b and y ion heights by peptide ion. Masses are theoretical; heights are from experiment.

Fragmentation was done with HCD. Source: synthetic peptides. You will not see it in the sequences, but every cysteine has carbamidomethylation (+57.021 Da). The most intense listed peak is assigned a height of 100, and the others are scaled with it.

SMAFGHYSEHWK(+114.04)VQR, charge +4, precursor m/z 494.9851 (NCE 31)
#1 586.953:100 (y13(3+))
#2 770.874:46 (y11(2+))
#3 495.244:39 (y10(3+))
#4 673.834:36 (y9(2+))
#5 563.274:35 (y12(3+))
#6 514.252:32 (y11(3+))
#7 830.463:17 (y5)
#8 644.384:15 (y4)
#9 592.302:14 (y8(2+))
#10 742.363:13 (y10(2+))
#11 219.080:12 (b2)
#12 175.119:11 (y1)
#13 630.634:11 (y14(3+))
#14 402.246:10 (y3)
#15 415.735:10 (y5(2+))
#16 484.265:9 (y6(2+))
#17 844.408:9 (y12(2+))
#18 303.178:6 (y2)
#19 967.522:3 (y6)
#20 290.117:2 (b3)
#21 548.786:2 (y7(2+))
#22 1183.597:2 (y8)
#23 1346.660:2 (y9)

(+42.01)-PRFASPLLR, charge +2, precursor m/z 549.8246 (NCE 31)
#1 175.119:100 (y1)
#2 811.446:63 (b7)
#3 803.477:60 (y7)
#4 924.530:58 (b8)
#5 656.409:45 (y6)
#6 585.372:36 (y5)
#7 296.172:27 (b2)
#8 601.309:26 (b5)
#9 498.340:21 (y4)
#10 349.685:11 (b6(2+))
#11 514.277:7 (b4)
#12 462.769:5 (b8(2+))
#13 443.240:4 (b3)
#14 288.203:3 (y2)
#15 406.227:3 (b7(2+))

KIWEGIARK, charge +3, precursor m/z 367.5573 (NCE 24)
#1 374.251:100 (y3)
#2 486.785:62 (y8(2+))
#3 430.243:55 (y7(2+))
#4 544.357:45 (y5)
#5 272.682:32 (y5(2+))
#6 614.330:31 (b5)
#7 673.399:30 (y6)
#8 428.266:20 (b3)
#9 557.308:9 (b4)
#10 303.214:8 (y2)
#11 477.780:8 (b8(2+))
#12 147.113:7 (y1)
#13 244.171:7 (y4(2+))
#14 859.478:7 (y7)
#15 187.629:6 (y3(2+))
#16 242.186:4 (b2)
#17 337.203:3 (y6(2+))
#18 279.158:2 (b4(2+))
#19 727.414:2 (b6)

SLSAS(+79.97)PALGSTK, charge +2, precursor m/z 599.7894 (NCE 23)
#1 499.731:100 (y10(2+))
#2 998.455:88 (y10)
#3 201.123:61 (b2)
#4 673.388:42 (y7)
#5 911.423:27 (y9)
#6 392.214:26 (y4)
#7 840.386:24 (y8)
#8 288.155:15 (b3)
#9 505.298:8 (y5)
#10 147.113:7 (y1)
#11 556.273:7 (y11(2+))
#12 248.160:6 (y2)
#13 335.193:5 (y3)
#14 359.193:5 (b4)
#15 420.697:4 (y8(2+))
#16 694.281:3 (b7)
#17 807.365:3 (b8)

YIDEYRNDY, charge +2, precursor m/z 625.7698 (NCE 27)
#1 974.385:100 (y7)
#2 277.155:17 (b2)
#3 730.315:15 (y5)
#4 859.358:13 (y6)
#5 1087.469:10 (y8)
#6 392.182:6 (b3)
#7 567.252:5 (y4)
#8 1069.458:3 (b8)
#9 182.081:2 (y1)
#10 521.224:2 (b4)
#11 535.233:2 (b8(2+))
#12 297.108:1 (y2)
#13 544.238:1 (y8(2+))
#14 840.389:1 (b6)
#15 954.432:1 (b7)

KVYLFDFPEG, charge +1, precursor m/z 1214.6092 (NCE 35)
#1 302.135:100 (y3)
#2 766.413:63 (b6)
#3 651.386:45 (b5)
#4 913.482:38 (b7)
#5 504.318:32 (b4)
#6 391.234:26 (b3)
#7 449.203:24 (y4)
#8 228.171:10 (b2)
#9 205.082:3 (y2)
#10 1139.577:3 (b9)
#11 711.298:2 (y6)
#12 1010.535:2 (b8)
#13 824.383:1 (y7)

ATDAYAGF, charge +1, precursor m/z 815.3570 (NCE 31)
#1 288.119:100 (b3)
#2 359.156:95 (b4)
#3 522.219:23 (b5)
#4 223.108:16 (y2)
#5 173.092:15 (b2)
#6 294.145:13 (y3)
#7 166.086:12 (y1)
#8 457.208:8 (y4)
#9 593.257:6 (b6)

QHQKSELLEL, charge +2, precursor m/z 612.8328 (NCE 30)
#1 547.285:100 (b9(2+))
#2 132.102:87 (y1)
#3 261.145:87 (y2)
#4 851.437:80 (b7)
#5 964.521:73 (b8)
#6 266.125:67 (b2)
#7 394.183:53 (b3)
#8 426.222:53 (b7(2+))
#9 482.764:47 (b8(2+))
#10 959.541:47 (y8)
#11 548.803:40 (y9(2+))
#12 374.229:33 (y3)
#13 738.353:33 (b6)
#14 831.482:27 (y7)
#15 1093.564:13 (b9)

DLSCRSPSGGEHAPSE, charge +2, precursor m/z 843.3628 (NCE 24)
#1 677.794:100 (b13(2+))
#2 332.145:50 (y3)
#3 642.275:50 (b12(2+))
#4 785.849:25 (y15(2+))
#5 1354.580:25 (b13)
#6 769.836:12 (b15(2+))